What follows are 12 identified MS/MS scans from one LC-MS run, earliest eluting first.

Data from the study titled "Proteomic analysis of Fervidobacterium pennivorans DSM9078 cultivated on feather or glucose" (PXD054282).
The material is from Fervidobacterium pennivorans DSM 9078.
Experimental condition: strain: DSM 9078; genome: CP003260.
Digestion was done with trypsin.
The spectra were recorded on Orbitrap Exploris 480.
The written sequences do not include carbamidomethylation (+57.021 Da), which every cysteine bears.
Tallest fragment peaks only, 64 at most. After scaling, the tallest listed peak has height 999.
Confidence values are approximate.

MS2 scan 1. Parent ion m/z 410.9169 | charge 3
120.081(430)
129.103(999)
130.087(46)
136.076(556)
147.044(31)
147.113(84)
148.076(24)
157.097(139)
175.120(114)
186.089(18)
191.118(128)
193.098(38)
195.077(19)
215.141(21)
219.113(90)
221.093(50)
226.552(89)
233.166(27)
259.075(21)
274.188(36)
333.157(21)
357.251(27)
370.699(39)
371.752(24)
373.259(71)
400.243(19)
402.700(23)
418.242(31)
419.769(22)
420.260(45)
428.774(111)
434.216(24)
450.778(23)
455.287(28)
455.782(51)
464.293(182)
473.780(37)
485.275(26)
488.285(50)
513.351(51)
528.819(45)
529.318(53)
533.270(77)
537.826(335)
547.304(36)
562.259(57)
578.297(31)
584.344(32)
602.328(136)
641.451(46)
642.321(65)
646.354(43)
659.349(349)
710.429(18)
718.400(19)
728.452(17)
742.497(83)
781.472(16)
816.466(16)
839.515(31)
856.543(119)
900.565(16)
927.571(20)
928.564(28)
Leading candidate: GVFANTKRPIK
Posterior probability: 0.99
Modifications: none | Formula: C56H95N17O14 | Backbone bonds with an ion: 8 of 10
Assigned peaks: 147.113 (y1); 357.251 (y3); 513.351 (y4); 641.451 (y5); 742.497 (y6); 371.752 (y6(2+)); 856.543 (y7); 428.774 (y7(2+)); 927.571 (y8); 464.293 (y8(2+)); 537.826 (y9(2+)); 157.097 (b2); 718.400 (b7); 130.087 (y1-17); 839.515 (y7-17); 419.769 (y7-18(2+)); 420.260 (y7-17(2+)); 455.287 (y8-18(2+)); 455.782 (y8-17(2+)); 528.819 (y9-18(2+)); 529.318 (y9-17(2+)); 129.103 (a2); 186.089 (int(AN)); 191.118 (int(FA-28)); 219.113 (int(FA)); 333.157 (int(FAN)); 120.081 (imm. F)
Likely co-fragmented peptide: YGNDVVR (2+), giving 175.120 (y1); 221.093 (b2); 274.188 (y2); 373.259 (y3); 488.285 (y4); 602.328 (y5); 659.349 (y6)

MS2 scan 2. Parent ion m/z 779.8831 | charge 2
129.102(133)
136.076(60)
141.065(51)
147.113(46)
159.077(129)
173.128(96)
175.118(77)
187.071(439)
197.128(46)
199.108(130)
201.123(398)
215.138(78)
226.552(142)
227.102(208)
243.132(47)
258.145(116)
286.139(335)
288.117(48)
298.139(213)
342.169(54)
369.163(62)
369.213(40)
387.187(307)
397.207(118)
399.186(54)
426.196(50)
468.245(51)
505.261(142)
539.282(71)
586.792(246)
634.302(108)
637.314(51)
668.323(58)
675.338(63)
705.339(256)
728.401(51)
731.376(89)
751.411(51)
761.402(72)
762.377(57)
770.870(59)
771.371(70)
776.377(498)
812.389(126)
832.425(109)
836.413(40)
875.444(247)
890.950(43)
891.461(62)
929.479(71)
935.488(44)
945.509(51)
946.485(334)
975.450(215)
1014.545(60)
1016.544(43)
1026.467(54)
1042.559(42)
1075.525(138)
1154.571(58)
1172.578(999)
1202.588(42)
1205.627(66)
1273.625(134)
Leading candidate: GEVTPEAVAAETQEK
Posterior probability: 0.99
Modifications: none | Formula: C65H107N17O27 | Backbone bonds with an ion: 11 of 14
Assigned peaks: 147.113 (y1); 505.261 (y4); 634.302 (y5); 705.339 (y6); 776.377 (y7); 875.444 (y8); 946.485 (y9); 1075.525 (y10); 1172.578 (y11); 586.792 (y11(2+)); 1273.625 (y12); 637.314 (y12(2+)); 187.071 (b2); 286.139 (b3); 387.187 (b4); 129.102 (y1-18); 1154.571 (y11-18); 836.413 (b9-18); 159.077 (a2); 258.145 (a3); 770.870 (precursor-18(2+)); 771.371 (precursor-17(2+)); 173.128 (int(VT-28)); 199.108 (int(TP)); 201.123 (int(VT)); 227.102 (int(PE)); 298.139 (int(PEA)); 397.207 (int(PEAV)); 399.186 (int(TPEA)); 468.245 (int(PEAVA)); 539.282 (int(PEAVAA))

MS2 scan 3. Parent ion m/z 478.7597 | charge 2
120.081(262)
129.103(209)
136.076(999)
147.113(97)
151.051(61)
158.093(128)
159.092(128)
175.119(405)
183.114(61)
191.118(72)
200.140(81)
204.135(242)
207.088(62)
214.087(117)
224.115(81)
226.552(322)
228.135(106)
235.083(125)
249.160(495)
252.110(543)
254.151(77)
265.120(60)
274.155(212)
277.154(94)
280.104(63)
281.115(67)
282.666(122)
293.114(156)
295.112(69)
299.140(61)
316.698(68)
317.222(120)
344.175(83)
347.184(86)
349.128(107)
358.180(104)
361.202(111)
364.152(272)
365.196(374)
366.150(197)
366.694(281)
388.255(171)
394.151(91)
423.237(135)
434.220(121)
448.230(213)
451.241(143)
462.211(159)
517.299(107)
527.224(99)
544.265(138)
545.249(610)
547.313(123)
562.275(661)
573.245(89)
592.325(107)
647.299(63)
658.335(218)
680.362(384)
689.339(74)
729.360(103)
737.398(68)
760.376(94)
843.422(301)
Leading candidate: IYYEALGK
Posterior probability: 0.99
Modifications: none | Formula: C46H69N9O13 | Backbone bonds with an ion: 7 of 7
Assigned peaks: 147.113 (y1); 204.135 (y2); 317.222 (y3); 388.255 (y4); 517.299 (y5); 680.362 (y6); 843.422 (y7); 277.154 (b2); 129.103 (y1-18); 249.160 (a2); 364.152 (int(YEA)); 136.076 (imm. Y)

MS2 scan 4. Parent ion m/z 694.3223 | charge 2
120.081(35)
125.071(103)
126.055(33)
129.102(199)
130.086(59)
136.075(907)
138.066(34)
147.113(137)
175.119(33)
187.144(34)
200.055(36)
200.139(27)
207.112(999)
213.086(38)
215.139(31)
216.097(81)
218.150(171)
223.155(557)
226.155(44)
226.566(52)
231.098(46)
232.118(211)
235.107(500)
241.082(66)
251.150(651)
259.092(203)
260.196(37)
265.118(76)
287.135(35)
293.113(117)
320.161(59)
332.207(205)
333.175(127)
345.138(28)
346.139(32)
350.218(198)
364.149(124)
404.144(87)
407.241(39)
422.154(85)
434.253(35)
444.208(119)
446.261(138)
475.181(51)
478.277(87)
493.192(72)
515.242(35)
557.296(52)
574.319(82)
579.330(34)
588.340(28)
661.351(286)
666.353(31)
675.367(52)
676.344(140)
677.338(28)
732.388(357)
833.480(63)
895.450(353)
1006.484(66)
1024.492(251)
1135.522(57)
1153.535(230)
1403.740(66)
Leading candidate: AYEEYASQLDAK
Posterior probability: 0.99
Modifications: none | Formula: C61H90N14O23 | Backbone bonds with an ion: 10 of 11
Assigned peaks: 147.113 (y1); 218.150 (y2); 333.175 (y3); 446.261 (y4); 574.319 (y5); 661.351 (y6); 732.388 (y7); 895.450 (y8); 1024.492 (y9); 1153.535 (y10); 235.107 (b2); 364.149 (b3); 493.192 (b4); 129.102 (y1-18); 130.086 (y1-17); 200.139 (y2-18); 557.296 (y5-17); 1006.484 (y9-18); 1135.522 (y10-18); 346.139 (b3-18); 475.181 (b4-18); 207.112 (a2); 216.097 (int(SQ)); 231.098 (int(EE-28)); 241.082 (int(EE-18)); 259.092 (int(EE)); 265.118 (int(YE-28)); 287.135 (int(ASQ)); 293.113 (int(YE)); 404.144 (int(YEE-18)); 422.154 (int(YEE)); 444.208 (int(SQLD)); 136.075 (imm. Y)

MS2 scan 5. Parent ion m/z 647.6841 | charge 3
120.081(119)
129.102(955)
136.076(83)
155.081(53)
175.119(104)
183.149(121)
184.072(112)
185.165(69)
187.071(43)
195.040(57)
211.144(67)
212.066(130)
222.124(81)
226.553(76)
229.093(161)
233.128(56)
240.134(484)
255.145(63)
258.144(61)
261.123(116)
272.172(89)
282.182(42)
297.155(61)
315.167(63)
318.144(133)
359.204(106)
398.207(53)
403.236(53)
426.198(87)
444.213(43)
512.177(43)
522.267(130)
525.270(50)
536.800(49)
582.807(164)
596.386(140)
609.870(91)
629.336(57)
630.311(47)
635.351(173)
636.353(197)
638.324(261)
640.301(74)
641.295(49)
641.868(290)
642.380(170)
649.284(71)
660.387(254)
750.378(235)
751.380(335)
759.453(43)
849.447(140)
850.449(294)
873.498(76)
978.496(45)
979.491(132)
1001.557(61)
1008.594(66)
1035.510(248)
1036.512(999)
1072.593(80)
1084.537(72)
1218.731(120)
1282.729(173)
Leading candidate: NNGPYIPIAQNVPIM[Oxidation]KR
Posterior probability: 0.99
Modifications: oxidation on M15 | Formula: C86H141N25O24S | Backbone bonds with an ion: 8 of 16
Assigned peaks: 175.119 (y1); 660.387 (y5); 759.453 (y6); 873.498 (y7); 1001.557 (y8); 1072.593 (y9); 536.800 (y9(2+)); 1282.729 (y11); 641.868 (y11(2+)); 229.093 (b2); 596.386 (y5-64); 1008.594 (y9-64); 1218.731 (y11-64); 609.870 (y11-64(2+)); 212.066 (b2-17); 136.076 (imm. Y)

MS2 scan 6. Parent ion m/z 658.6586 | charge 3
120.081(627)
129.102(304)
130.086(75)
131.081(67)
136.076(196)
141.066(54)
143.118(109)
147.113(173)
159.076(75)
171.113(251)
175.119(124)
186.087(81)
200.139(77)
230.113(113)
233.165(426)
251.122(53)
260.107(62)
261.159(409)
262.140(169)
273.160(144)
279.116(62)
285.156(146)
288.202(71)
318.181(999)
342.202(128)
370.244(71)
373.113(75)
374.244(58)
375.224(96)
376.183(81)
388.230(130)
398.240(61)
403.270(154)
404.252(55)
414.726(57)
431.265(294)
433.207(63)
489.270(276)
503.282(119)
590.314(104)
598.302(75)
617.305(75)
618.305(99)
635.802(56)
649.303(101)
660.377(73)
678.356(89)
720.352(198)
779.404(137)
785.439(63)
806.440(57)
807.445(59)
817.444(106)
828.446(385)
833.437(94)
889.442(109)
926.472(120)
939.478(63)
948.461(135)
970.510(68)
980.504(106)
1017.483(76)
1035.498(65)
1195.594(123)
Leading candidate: GTTQMFLSQYNIADKEK
Posterior probability: 0.90
Modifications: none | Formula: C86H136N22O29S | Backbone bonds with an ion: 7 of 16
Assigned peaks: 147.113 (y1); 404.252 (y3); 590.314 (y5); 817.444 (y7); 980.504 (y8); 1195.594 (y10); 598.302 (y10(2+)); 159.076 (b2); 129.102 (y1-18); 130.086 (y1-17); 141.066 (b2-18); 131.081 (a2); 120.081 (imm. F); 136.076 (imm. Y)

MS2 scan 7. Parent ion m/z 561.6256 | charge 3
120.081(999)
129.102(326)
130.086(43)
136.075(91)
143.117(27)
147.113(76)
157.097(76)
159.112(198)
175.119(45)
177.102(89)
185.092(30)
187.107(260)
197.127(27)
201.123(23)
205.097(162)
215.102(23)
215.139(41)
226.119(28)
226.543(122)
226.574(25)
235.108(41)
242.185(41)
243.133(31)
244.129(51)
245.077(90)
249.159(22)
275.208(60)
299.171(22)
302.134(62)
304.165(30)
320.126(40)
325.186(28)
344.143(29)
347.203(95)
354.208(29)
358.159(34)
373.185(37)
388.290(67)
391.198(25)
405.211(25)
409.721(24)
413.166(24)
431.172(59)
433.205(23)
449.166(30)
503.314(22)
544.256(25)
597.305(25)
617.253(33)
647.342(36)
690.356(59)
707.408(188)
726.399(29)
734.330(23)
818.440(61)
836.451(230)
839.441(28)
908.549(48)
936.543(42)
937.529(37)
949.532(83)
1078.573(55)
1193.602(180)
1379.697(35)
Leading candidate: FGVSVDEIEFGDLKK
Posterior probability: 0.99
Modifications: none | Formula: C77H119N17O25 | Backbone bonds with an ion: 12 of 14
Assigned peaks: 147.113 (y1); 275.208 (y2); 388.290 (y3); 503.314 (y4); 707.408 (y6); 354.208 (y6(2+)); 836.451 (y7); 949.532 (y8); 1078.573 (y9); 1193.602 (y10); 597.305 (y10(2+)); 1379.697 (y12); 690.356 (y12(2+)); 205.097 (b2); 304.165 (b3); 391.198 (b4); 734.330 (b7); 129.102 (y1-18); 130.086 (y1-17); 818.440 (y7-18); 409.721 (y7-18(2+)); 373.185 (b4-18); 177.102 (a2); 157.097 (int(GV)); 159.112 (int(VS-28)); 187.107 (int(VS)); 215.102 (int(VD)); 215.139 (int(EI-28)); 226.119 (int(GVS-18)); 242.185 (int(LK)); 243.133 (int(EI)); 244.129 (int(GVS)); 245.077 (int(DE)); 302.134 (int(SVD)); 320.126 (int(FGD)); 344.143 (int(VDE)); 358.159 (int(DEI)); 433.205 (int(FGDL)); 449.166 (int(EFGD)); 120.081 (imm. F)

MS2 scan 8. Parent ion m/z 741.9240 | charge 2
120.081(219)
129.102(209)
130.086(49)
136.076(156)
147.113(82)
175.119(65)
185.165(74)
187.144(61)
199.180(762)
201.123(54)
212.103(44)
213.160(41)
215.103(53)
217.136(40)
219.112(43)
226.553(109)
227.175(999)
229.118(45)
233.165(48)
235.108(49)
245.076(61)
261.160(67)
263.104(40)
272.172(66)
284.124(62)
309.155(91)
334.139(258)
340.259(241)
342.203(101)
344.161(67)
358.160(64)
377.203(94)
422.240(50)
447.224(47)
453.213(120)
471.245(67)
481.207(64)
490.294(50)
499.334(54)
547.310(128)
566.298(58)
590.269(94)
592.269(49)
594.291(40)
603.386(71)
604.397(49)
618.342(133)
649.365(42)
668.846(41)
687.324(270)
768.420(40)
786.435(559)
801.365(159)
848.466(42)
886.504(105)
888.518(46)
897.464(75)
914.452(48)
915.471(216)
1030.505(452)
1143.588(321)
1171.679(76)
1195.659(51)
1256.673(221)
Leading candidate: ILLLDEPAAGLTEK
Posterior probability: 0.99
Modifications: none | Formula: C67H115N15O22 | Backbone bonds with an ion: 9 of 13
Assigned peaks: 147.113 (y1); 377.203 (y3); 547.310 (y5); 618.342 (y6); 786.435 (y8); 915.471 (y9); 1030.505 (y10); 1143.588 (y11); 1256.673 (y12); 227.175 (b2); 340.259 (b3); 129.102 (y1-18); 130.086 (y1-17); 768.420 (y8-18); 897.464 (y9-18); 199.180 (a2); 201.123 (int(LD-28)); 229.118 (int(LD)); 245.076 (int(DE)); 342.203 (int(LLD)); 358.160 (int(LDE)); 471.245 (int(LLDE))
Likely co-fragmented peptide: KLFTIPGEPPNLLNPPTGCR (3+), giving 175.119 (y1); 590.269 (y5); 603.386 (b5); 687.324 (y6); 801.365 (y7); 886.504 (b8); 914.452 (y8)

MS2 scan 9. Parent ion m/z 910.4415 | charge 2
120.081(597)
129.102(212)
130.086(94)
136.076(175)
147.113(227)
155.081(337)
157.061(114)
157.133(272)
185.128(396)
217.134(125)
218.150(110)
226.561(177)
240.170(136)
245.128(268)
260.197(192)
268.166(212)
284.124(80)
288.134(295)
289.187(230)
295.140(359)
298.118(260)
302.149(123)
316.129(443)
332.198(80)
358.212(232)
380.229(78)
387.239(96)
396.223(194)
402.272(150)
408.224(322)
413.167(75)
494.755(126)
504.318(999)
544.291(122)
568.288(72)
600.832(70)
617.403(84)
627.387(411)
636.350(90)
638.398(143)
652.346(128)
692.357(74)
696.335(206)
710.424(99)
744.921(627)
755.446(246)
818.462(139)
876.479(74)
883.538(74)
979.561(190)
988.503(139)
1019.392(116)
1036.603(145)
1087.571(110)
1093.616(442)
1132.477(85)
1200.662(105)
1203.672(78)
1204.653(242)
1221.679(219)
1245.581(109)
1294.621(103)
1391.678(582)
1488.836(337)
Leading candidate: EWIPGEEFEQSDLIK
Posterior probability: 0.90
Modifications: none | Formula: C83H122N18O28 | Backbone bonds with an ion: 5 of 14
Assigned peaks: 147.113 (y1); 260.197 (y2); 1294.621 (y11); 1391.678 (y12); 696.335 (y12(2+)); 316.129 (b2); 129.102 (y1-18); 130.086 (y1-17); 298.118 (b2-18); 288.134 (a2); 268.166 (int(IPG)); 284.124 (int(PGE)); 413.167 (int(PGEE)); 120.081 (imm. F)

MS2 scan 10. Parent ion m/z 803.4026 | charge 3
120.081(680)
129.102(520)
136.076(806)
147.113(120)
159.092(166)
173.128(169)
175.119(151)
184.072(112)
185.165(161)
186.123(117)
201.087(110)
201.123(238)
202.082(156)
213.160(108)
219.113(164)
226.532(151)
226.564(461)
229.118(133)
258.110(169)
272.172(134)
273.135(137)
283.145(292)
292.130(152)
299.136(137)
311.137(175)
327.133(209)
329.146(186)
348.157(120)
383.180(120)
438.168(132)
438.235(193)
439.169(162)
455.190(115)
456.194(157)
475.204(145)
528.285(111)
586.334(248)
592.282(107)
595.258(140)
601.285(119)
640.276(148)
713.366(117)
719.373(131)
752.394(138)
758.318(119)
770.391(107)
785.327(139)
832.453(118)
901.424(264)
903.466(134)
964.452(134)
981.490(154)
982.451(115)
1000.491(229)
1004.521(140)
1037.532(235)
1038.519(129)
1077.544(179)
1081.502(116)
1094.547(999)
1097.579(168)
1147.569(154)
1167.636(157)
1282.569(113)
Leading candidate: MGPDKLAGMVNSIGGSDLNIGSFK
Posterior probability: 0.90
Modifications: none | Formula: C103H170N28O34S2 | Backbone bonds with an ion: 10 of 23
Assigned peaks: 147.113 (y1); 438.235 (y4); 1037.532 (y10); 1094.547 (y11); 1004.521 (y20(2+)); 713.366 (b7); 770.391 (b8); 901.424 (b9); 1000.491 (b10); 601.285 (b12(2+)); 129.102 (y1-18); 592.282 (b12-18(2+)); 184.072 (int(GGS-18)); 202.082 (int(GGS)); 292.130 (int(GSF)); 120.081 (imm. F)

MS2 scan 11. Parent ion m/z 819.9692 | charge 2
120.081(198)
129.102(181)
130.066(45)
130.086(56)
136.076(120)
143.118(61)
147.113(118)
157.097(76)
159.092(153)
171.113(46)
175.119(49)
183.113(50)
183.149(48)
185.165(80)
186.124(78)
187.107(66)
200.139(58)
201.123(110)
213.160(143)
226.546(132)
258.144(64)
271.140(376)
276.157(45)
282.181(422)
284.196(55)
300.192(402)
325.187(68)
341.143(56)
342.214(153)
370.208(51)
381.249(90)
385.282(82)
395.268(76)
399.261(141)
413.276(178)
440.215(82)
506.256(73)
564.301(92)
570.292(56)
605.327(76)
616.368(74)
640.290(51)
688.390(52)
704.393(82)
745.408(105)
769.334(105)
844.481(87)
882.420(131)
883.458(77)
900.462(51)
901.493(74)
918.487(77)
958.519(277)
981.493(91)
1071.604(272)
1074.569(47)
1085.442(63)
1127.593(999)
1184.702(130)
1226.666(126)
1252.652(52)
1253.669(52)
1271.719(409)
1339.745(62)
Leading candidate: ISVLVPENVAEELVK
Posterior probability: 0.99
Modifications: none | Formula: C74H127N17O24 | Backbone bonds with an ion: 7 of 14
Assigned peaks: 147.113 (y1); 688.390 (y6); 901.493 (y8); 1127.593 (y10); 564.301 (y10(2+)); 1226.666 (y11); 1339.745 (y12); 201.123 (b2); 300.192 (b3); 413.276 (b4); 129.102 (y1-18); 130.086 (y1-17); 605.327 (y11-17(2+)); 183.113 (b2-18); 282.181 (b3-18); 395.268 (b4-18); 385.282 (a4); 341.143 (int(PEN)); 399.261 (int(SVLV)); 440.215 (int(VPEN)); 640.290 (int(PENVAE))
Likely co-fragmented peptide: VGNVSLLNVENLIEK (2+), giving 157.097 (b2); 271.140 (b3); 276.157 (y2); 370.208 (b4); 616.368 (y5); 745.408 (y6); 844.481 (y7); 958.519 (y8); 1071.604 (y9); 1271.719 (y11)

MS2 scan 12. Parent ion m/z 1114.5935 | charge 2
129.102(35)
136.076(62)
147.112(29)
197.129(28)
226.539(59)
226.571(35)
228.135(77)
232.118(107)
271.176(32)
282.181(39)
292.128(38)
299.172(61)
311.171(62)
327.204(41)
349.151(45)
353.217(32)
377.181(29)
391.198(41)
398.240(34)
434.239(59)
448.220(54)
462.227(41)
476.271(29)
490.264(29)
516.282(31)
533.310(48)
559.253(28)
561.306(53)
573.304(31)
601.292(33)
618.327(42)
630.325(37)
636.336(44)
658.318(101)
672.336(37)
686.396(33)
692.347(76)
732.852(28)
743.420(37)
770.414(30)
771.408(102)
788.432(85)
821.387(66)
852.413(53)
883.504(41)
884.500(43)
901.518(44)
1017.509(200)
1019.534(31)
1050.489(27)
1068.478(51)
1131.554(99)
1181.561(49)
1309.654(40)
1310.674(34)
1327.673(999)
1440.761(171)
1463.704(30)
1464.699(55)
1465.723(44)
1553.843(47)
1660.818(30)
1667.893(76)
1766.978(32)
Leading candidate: GIGAYVNLIPVNPVETDSEIK
Posterior probability: 0.99
Modifications: none | Formula: C100H162N24O33 | Backbone bonds with an ion: 12 of 20
Assigned peaks: 147.112 (y1); 476.271 (y4); 692.347 (y6); 821.387 (y7); 1017.509 (y9); 1131.554 (y10); 1327.673 (y12); 1440.761 (y13); 1553.843 (y14); 1667.893 (y15); 228.135 (b3); 299.172 (b4); 561.306 (b6); 788.432 (b8); 901.518 (b9); 129.102 (y1-18); 1309.654 (y12-18); 658.318 (b7-17); 770.414 (b8-18); 771.408 (b8-17); 883.504 (b9-18); 271.176 (a4); 533.310 (a6); 197.129 (int(PV)); 292.128 (int(GAY)); 311.171 (int(PVN)); 327.204 (int(VNL)); 377.181 (int(YVN)); 391.198 (int(GAYV)); 448.220 (int(AYVN)); 490.264 (int(YVNL)); 636.336 (int(PVNPVE)); 136.076 (imm. Y); 884.500 (b9-18 M+1)